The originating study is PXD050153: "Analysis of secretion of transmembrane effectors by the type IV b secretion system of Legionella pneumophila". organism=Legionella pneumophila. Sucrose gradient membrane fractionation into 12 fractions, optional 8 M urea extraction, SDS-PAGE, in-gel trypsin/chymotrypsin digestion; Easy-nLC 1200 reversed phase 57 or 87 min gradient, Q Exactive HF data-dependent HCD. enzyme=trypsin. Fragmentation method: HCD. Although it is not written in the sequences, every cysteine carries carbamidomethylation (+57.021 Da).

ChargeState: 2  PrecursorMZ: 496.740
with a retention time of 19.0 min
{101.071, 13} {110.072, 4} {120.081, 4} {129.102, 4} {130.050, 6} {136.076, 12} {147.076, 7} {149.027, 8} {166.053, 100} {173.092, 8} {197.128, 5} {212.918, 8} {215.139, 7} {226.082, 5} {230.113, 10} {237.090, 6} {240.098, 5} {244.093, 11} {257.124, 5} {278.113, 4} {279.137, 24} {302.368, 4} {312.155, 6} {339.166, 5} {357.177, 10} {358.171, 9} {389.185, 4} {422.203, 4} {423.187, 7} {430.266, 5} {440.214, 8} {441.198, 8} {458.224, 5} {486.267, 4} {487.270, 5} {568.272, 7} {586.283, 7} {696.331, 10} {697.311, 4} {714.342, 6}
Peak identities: 166.053 -> y1; 279.137 -> y2; 101.071 -> a1; 244.093 -> b2; 230.113 -> int. TQ; 357.177 -> b3; 696.331 -> b6-H2O; 358.171 -> int. TQQ; 440.214 -> b4-H2O; 441.198 -> b4-NH3; 586.283 -> b5; 215.139 -> y2-CH4SO; 568.272 -> b5-H2O; 714.342 -> b6; 257.124 -> int. QQ; 226.082 -> b2-H2O; 458.224 -> b4; 339.166 -> b3-H2O; 697.311 -> b6-NH3; 389.185 -> y3-H2O
Match: QDITQQIM[Oxidation]
Conf.: very high, 99%
Backbone bonds with an ion: 6 of 7
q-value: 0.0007
Order taken from the database: Q1-D2